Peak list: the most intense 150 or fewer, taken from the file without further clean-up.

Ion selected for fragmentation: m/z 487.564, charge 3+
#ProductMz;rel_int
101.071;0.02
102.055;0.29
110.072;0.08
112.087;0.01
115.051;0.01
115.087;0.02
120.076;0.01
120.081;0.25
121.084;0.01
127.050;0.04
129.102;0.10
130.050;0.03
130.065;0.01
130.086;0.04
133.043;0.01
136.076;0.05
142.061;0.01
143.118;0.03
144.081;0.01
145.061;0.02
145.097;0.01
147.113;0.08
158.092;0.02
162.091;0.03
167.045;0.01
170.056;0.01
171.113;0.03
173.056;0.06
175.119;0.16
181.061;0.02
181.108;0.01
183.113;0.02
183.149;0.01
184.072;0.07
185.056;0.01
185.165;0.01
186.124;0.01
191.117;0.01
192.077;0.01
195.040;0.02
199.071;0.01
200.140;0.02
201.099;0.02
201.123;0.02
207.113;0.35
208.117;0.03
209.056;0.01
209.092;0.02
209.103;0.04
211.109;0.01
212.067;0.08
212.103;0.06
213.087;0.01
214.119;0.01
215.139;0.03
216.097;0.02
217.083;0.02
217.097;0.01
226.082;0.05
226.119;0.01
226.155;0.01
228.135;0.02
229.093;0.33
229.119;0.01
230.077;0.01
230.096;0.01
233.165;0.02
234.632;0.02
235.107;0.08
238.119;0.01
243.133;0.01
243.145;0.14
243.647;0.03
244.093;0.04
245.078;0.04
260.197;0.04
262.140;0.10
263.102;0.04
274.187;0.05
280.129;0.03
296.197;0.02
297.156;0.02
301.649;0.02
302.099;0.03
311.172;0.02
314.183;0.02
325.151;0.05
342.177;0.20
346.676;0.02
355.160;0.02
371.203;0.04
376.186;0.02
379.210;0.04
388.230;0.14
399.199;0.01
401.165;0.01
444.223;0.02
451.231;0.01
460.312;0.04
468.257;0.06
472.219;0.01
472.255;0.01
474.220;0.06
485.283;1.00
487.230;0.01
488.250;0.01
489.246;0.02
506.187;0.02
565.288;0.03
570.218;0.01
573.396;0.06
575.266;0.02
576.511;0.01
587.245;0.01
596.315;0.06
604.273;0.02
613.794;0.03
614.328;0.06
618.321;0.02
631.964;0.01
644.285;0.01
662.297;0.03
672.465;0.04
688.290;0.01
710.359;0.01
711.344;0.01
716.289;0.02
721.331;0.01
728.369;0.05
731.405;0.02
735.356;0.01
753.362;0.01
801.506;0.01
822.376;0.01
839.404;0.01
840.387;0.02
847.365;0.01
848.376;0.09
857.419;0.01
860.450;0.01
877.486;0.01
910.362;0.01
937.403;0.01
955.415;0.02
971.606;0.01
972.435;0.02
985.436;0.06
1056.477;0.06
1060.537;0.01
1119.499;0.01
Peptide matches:
#1 NNIFDENEPNVR [0.99]
Mods: none
Molecular formula: C61H93N19O23
Theoretical neutral mass: 1459.6692 Da
Explained intensity: 59%
Cleavages seen: 10 of 11
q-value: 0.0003
Taxon: Xenopus laevis
Precursor neutral mass: 1459.670 Da
Order taken from the database: none
Matched peaks:
y(1)	175.119
y(2)	274.187
y(3)	388.230
y(4)	485.283
y(4)^2+	243.145
y(5)	614.328
y(6)	728.369
y(7)	857.419
y(8)	972.435
y(9)	1119.499
b(2)	229.093
b(3)	342.177
b(4)	489.246
b(5)	604.273
b(7)	847.365
y(1)-17	158.092
y(3)-17	371.203
y(4)-17	468.257
y(4)-17^2+	234.632
y(5)-18	596.315
y(6)-18	710.359
y(6)-17	711.344
y(7)-18	839.404
y(7)-17	840.387
y(8)-17	955.415
b(2)-17	212.067
b(3)-17	325.151
b(4)-17	472.219
b(5)-17	587.245
b(6)-17	716.289
a(2)	201.099
a(3)	314.183
NV-28 internal	186.124
NI-28 internal	200.140
PN internal	212.103
NV internal	214.119
EN-28 internal	216.097
DE-28 internal	217.083
EN-18 internal	226.082
NI internal	228.135
FD-28 internal	235.107
EN internal	244.093
DE internal	245.078
FD internal	263.102
PNV internal	311.172
IFD internal	376.186
FDEN internal	506.187
E immonium	102.055
R-17 immonium	112.087
F immonium	120.081
F immonium 13C	121.084
b(2) 13C	230.096
y(4)^2+ 13C	243.647

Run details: The sample was prepared from Xenopus laevis. Conditions of this sample: material: calvaria bone (frontoparietal); time: stage NF60 (metamorphic tadpole). Protease used: trypsin. The instrument in this experiment was Q Exactive HF-X. The software merged each recognised isotope cluster into one peak at charge 1.